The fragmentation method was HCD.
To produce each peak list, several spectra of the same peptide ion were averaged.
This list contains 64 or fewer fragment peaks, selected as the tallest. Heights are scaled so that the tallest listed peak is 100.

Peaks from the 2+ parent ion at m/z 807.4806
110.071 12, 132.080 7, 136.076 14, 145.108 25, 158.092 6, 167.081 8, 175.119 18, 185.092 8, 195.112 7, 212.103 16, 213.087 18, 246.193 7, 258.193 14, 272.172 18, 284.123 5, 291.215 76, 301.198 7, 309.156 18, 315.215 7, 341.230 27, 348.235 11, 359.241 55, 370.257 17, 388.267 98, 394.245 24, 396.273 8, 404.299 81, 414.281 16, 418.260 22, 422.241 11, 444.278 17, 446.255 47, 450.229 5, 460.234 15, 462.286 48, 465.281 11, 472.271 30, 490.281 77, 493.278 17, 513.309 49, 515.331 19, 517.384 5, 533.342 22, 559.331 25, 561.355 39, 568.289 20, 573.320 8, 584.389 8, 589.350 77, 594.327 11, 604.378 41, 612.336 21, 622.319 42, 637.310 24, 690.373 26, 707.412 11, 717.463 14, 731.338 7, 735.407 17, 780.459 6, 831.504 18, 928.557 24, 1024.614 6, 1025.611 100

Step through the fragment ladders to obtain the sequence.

From precursor m/z 807.4806 and charge 2+, the neutral mass comes to 1612.947 Da.

Beginning at water plus a proton (19.018), read the y ions from the C-terminus:
y1 291.215: +272.197 = K(+144.10)
y2 404.299: +113.084 = L/I
y3 533.342: +129.043 = E
y4 604.378: +71.036 = A
y5 717.463: +113.085 = L/I
y6 831.504: +114.041 = N
y7 928.557: +97.053 = P
y8 1025.611: +97.054 = P
From the last y ion to the intact peptide (MH+): 588.34 = an unresolved gap

In the b series, reading runs from the N-terminus and begins at a proton (1.007):
b1 258.193: +257.186 = L/I with the terminal +144.10
b2 359.241: +101.048 = T
b3 490.281: +131.040 = M
b4 589.350: +99.069 = V

Match: [iTRAQ4plex]-LTMVPPNIAELK[iTRAQ4plex], calculated mass 1612.947 Da. Telling L from I takes more than these masses.

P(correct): 99%
Matched peaks:
| m/z | ion |
|---|---|
| 291.22 | y1+ |
| 404.30 | y2+ |
| 533.34 | y3+ |
| 604.38 | y4+ |
| 717.46 | y5+ |
| 831.50 | y6+ |
| 928.56 | y7+ |
| 1025.61 | y8+ |
| 513.31 | y8++ |
| 258.19 | b1+ |
| 359.24 | b2+ |
| 490.28 | b3+ |
| 589.35 | b4+ |
| 515.33 | y3-H2O+ |
| 341.23 | b2-H2O+ |
| 472.27 | b3-H2O+ |
| 462.29 | a3+ |
| 561.36 | a4+ |
| 195.11 | int PP |
| 212.10 | int PN |
| 309.16 | int PPN |
| 422.24 | int PPNI |
| 493.28 | int PPNIA |
| 622.32 | int PPNIAE |
| 145.11 | cleaved tag |